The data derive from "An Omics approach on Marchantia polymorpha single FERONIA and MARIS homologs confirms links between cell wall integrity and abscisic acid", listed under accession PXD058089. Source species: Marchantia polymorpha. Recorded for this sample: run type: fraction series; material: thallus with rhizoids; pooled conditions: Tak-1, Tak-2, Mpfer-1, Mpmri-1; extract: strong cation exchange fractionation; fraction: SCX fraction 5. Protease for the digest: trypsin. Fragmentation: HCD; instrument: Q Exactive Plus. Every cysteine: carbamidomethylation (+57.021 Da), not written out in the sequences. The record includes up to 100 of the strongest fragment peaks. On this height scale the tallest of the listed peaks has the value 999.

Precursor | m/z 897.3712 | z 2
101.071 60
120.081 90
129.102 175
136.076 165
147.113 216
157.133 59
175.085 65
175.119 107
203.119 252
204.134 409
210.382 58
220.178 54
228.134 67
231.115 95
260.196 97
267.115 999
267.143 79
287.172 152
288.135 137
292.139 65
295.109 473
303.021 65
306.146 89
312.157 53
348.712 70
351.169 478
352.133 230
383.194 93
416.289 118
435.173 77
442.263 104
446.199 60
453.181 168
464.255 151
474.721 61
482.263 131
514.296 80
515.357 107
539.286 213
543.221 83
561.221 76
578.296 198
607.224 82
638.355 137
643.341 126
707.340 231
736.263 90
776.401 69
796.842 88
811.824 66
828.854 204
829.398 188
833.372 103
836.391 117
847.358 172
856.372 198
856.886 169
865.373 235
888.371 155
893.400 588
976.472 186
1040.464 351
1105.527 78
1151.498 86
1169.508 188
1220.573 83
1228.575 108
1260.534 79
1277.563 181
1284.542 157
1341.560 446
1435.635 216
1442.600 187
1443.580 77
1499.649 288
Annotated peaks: 147.113 is y(1); 204.134 is y(2); 351.169 is y(3); 464.255 is y(4); 578.296 is y(5); 707.340 is y(6); 836.391 is y(7); 893.400 is y(8); 1040.464 is y(9); 1169.508 is y(10); 1284.542 is y(11); 1341.560 is y(12); 1442.600 is y(13); 1499.649 is y(14); 295.109 is b(2); 352.133 is b(3); 453.181 is b(4); 1443.580 is b(13); 129.102 is y(1)-H2O; 287.172 is y(3)-CH4SO; 514.296 is y(5)-CH4SO; 643.341 is y(6)-CH4SO; 976.472 is y(9)-CH4SO; 1151.498 is y(10)-H2O; 1277.563 is y(12)-CH4SO; 1435.635 is y(14)-CH4SO; 231.115 is b(2)-CH4SO; 288.135 is b(3)-CH4SO; 435.173 is b(4)-H2O; 607.224 is b(6)-H2O; 736.263 is b(7)-H2O; 267.115 is a(2); 865.373 is prec-CH4SO++; 888.371 is prec-H2O++; 228.134 is int(NI); 306.146 is int(FGT); 120.081 is immonium F
Proposed peptide: M(+15.99)FGTGDEFGEENIM(+15.99)GK - firm
Mods: oxidation on M1 and oxidation on M14; Formula: C75H112N18O29S2; Calculated mass: 1792.7284 Da; Precursor mass error: -0.3 ppm; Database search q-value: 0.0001; Protein match: ArsA/GET3 Anion-transporting ATPase-like domain-containing protein (AXG93_4542s1390, A0A176W0L7); Protein's organism: Marchantia polymorpha; Observed mass: 1792.728 Da; Order not fixed by the main ion series: M1-F2